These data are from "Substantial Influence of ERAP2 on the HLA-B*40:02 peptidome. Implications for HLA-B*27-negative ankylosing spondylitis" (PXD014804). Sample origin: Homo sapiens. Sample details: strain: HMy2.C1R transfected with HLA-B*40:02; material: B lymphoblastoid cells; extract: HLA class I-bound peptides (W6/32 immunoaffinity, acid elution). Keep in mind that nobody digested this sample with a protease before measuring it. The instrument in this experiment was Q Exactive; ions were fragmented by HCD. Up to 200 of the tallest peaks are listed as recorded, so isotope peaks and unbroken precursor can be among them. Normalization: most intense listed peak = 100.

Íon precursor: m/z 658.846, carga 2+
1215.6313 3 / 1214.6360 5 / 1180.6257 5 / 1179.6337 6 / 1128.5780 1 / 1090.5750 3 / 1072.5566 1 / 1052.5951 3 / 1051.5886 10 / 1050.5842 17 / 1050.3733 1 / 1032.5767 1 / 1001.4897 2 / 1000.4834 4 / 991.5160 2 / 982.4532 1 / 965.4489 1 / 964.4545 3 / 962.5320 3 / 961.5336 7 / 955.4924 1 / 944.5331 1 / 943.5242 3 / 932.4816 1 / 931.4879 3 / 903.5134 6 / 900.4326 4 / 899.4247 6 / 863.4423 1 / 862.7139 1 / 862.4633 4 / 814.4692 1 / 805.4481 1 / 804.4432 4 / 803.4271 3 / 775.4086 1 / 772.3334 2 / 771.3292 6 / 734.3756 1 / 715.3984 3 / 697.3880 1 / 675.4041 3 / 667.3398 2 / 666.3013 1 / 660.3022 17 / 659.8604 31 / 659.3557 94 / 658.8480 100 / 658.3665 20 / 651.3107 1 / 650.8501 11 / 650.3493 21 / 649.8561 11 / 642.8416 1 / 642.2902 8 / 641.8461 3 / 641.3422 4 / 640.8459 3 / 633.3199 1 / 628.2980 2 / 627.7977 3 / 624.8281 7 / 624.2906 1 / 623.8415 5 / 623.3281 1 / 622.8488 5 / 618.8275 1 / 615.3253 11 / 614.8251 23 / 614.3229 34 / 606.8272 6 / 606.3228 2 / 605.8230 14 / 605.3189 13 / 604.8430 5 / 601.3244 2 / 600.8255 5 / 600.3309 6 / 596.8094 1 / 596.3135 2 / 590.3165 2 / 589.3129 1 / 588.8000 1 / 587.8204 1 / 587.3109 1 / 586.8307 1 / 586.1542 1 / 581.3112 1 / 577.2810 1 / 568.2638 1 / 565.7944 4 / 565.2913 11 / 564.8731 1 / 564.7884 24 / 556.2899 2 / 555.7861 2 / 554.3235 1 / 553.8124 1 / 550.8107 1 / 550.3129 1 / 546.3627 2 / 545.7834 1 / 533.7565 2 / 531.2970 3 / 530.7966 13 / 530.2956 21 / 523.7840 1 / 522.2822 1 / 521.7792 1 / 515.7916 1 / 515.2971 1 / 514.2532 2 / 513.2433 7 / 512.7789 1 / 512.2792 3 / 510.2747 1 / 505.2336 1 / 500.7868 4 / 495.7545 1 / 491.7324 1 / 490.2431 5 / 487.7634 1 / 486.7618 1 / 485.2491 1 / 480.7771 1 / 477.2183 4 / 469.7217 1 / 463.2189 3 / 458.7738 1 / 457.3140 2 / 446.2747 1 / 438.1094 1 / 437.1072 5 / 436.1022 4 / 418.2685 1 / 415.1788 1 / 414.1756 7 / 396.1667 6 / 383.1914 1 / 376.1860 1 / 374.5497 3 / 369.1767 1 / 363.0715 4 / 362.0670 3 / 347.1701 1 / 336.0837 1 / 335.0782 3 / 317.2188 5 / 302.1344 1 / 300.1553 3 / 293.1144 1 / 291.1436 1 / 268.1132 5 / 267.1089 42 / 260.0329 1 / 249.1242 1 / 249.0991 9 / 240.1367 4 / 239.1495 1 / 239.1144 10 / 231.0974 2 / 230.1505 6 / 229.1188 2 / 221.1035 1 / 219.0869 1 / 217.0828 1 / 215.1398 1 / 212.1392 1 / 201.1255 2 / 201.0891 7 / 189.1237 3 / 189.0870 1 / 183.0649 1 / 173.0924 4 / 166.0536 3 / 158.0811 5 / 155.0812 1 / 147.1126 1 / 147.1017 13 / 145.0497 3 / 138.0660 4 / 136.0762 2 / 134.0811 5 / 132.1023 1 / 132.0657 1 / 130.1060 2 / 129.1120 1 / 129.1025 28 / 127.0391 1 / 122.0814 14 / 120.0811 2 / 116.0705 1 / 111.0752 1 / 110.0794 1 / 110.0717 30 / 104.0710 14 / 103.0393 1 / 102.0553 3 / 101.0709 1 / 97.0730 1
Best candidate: HEFVEEKTKVA
Probability correct: 99%
Alternatives: none
Molecular formula: C59H93N15O19 | Share of listed intensity explained: 57% | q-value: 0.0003 | Organism: Homo sapiens
Fragment ions:
y2 +VA 189.1237
y3 +K 317.2188
y4 +T 418.2685
y5 +K 546.3627
y6 +E 675.4041
y7 +E 804.4432
y8 +V 903.5134
y9 +F 1050.5842
y10 +E 1179.6337
y10^2 590.3165
b2 +HE 267.1089
b3 +F 414.1756
b4 +V 513.2433
b5 +E 642.2902
b6 +E 771.3292
b7 +K 899.4247
b8 +T 1000.4834
b9 +K 1128.5780
b9^2 564.7884
b10^2 +V 614.3229
y9-H2O 1032.5767
y10-H2O^2 581.3112
b2-H2O 249.0991
b3-H2O 396.1667
b8-H2O 982.4532
b8-H2O^2 491.7324
b9-H2O^2 555.7861
b10-H2O^2 605.3189
a2 239.1144
a4 485.2491
p^2 658.8480
int(VE-CO) 201.1255
int(KT-H2O) 212.1392
int(VE) 229.1188
int(KT) 230.1505
int(EFV) 376.1860
int(KTKV) 457.3140
int(EFVE) 505.2336
immonium E 102.0553
immonium H 110.0717
immonium F 120.0811
immonium H 13C 111.0752
b2 13C 268.1132
b3 13C 415.1788
b9-H2O^2 13C 556.2899
b9^2 13C 565.2913
b9^2 13C2 565.7944
b10-H2O^2 13C 605.8230
b10-H2O^2 13C2 606.3228
b10^2 13C 614.8251
b10^2 13C2 615.3253
p^2 13C 659.3557
p^2 13C2 659.8604
b6 13C 772.3334
y7 13C 805.4481
b7 13C 900.4326
b8 13C 1001.4897
y9 13C 1051.5886
y9 13C2 1052.5951